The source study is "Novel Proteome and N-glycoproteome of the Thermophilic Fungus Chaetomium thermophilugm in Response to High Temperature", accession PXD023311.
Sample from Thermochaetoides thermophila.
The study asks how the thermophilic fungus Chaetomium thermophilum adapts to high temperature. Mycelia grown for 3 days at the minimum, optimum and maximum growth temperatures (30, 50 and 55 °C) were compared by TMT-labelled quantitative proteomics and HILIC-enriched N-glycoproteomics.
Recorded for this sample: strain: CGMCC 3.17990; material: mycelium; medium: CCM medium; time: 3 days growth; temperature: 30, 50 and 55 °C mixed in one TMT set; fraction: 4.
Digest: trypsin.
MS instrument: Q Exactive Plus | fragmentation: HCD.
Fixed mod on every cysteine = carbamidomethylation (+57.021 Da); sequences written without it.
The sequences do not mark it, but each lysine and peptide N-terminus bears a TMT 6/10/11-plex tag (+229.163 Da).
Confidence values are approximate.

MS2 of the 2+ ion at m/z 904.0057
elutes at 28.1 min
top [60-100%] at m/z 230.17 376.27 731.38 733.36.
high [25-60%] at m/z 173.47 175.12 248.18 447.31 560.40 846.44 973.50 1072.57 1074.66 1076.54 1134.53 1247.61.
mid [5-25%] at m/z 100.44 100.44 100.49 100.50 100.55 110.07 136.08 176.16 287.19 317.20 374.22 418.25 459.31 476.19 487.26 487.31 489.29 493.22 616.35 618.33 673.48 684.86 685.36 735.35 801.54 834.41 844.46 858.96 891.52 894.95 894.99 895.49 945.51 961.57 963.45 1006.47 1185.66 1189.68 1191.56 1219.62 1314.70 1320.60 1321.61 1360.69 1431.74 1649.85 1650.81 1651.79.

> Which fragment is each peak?
376.27 (y1), 447.31 (y2), 560.40 (y3), 673.48 (y4), 801.54 (y5), 961.57 (y6), 1074.66 (y7), 1189.68 (y8), 317.20 (b1), 418.25 (b2), 489.29 (b3), 618.33 (b4), 733.36 (b5), 846.44 (b6), 1006.47 (b7), 1134.53 (b8), 1247.61 (b9), 1360.69 (b10), 1431.74 (b11), 1219.62 (a9), 894.99 (parent-H2O++), 895.49 (parent-NH3++), 230.17 (cleaved tag)

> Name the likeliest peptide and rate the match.
STAEDLCQLIAK
ID confidence: secure, 99%
Also possible: none close